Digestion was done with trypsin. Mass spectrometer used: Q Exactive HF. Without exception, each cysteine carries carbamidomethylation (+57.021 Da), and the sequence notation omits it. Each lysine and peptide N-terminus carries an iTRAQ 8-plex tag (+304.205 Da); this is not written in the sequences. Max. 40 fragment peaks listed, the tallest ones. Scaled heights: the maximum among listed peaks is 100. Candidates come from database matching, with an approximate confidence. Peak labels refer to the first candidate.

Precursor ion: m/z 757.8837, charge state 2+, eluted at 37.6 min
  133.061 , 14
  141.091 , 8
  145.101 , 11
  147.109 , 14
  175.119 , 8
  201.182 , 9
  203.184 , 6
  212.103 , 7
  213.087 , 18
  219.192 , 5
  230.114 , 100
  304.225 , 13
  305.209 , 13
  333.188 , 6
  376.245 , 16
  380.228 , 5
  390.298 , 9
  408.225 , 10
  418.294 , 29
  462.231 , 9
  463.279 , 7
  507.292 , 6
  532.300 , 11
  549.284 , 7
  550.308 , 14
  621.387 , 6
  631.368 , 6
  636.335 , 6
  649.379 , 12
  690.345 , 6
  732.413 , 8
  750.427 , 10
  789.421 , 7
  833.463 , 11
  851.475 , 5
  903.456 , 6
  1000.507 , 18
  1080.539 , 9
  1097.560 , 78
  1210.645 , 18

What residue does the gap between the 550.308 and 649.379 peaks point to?
Subtraction gives 99.071, which matches the residue mass of valine (V) (99.068).

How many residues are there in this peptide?
It contains 12 residues.

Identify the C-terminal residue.
Asparagine, symbol N.

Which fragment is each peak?
133.061 [y1] | 212.103 [y2-H2O] | 213.087 [y2-NH3] | 230.114 [y2] | 305.209 [intact tag] | 376.245 [b1] | 463.279 [b2] | 532.300 [b3-H2O] | 550.308 [b3] | 621.387 [a4] | 631.368 [b4-H2O] | 649.379 [b4] | 732.413 [b5-H2O] | 750.427 [b5] | 833.463 [b6-H2O] | 851.475 [b6]

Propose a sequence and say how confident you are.
ASSVTTFTGEPN, probability 99%

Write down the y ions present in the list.
y1 and y2.

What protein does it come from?
Cysteine-rich protein 2 (A0A8C2S4U1), residues 167 to 178; number of other genes with the same peptide: 2.

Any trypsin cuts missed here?
Missed cleavages: none.

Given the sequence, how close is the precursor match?
The m/z calculates to 757.8856, so the error is -2.5 ppm.